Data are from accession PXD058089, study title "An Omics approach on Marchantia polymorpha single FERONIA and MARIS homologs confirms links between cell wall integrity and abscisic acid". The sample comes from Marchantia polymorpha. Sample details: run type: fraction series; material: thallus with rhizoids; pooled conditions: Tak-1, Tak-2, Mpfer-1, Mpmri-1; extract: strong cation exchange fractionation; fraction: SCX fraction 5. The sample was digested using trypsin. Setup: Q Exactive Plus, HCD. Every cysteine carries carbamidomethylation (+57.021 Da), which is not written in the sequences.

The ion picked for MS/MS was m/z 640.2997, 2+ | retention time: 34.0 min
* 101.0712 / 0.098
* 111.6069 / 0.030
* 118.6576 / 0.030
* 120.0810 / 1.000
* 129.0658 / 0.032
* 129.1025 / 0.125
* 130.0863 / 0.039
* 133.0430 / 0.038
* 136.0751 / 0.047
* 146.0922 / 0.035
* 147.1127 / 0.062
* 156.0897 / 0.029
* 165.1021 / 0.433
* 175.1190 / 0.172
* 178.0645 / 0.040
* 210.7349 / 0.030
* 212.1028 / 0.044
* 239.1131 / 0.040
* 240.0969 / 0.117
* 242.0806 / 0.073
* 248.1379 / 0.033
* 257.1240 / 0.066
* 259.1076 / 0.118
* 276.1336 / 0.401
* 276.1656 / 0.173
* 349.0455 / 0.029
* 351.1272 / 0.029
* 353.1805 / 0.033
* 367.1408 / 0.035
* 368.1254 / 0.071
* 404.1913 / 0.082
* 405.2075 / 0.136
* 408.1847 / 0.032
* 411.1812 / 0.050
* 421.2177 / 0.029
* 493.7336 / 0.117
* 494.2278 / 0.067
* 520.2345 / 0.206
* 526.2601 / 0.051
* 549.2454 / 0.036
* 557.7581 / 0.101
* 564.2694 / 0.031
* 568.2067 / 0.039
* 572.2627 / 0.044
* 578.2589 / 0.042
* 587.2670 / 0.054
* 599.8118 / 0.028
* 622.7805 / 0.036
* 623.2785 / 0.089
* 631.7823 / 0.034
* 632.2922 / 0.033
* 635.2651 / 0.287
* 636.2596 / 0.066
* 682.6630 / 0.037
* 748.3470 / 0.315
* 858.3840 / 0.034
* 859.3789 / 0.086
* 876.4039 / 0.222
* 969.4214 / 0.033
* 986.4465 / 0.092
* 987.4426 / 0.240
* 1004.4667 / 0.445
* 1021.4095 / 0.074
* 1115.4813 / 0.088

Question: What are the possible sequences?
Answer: FQQQLDDETR - 99%

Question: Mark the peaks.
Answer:
- immonium Q, 101.0712
- immonium F, 120.0810
- y1, 175.1190
- a2, 248.1379
- internal-QQ, 257.1240
- b2-NH3, 259.1076
- b2, 276.1336
- y2, 276.1656
- b3, 404.1913
- y3, 405.2075
- y8-H2O^2, 493.7336
- y8-NH3^2, 494.2278
- y4, 520.2345
- y9-H2O^2, 557.7581
- parent-NH3^2, 631.7823
- y5, 635.2651
- y6, 748.3470
- y7-H2O, 858.3840
- y7-NH3, 859.3789
- y7, 876.4039
- y8-H2O, 986.4465
- y8-NH3, 987.4426
- y8, 1004.4667
- y9-NH3, 1115.4813

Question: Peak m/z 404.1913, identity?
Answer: m/z 404.1913 is assigned as b3, that is, the first 3 residues (FQQ), charge 1+.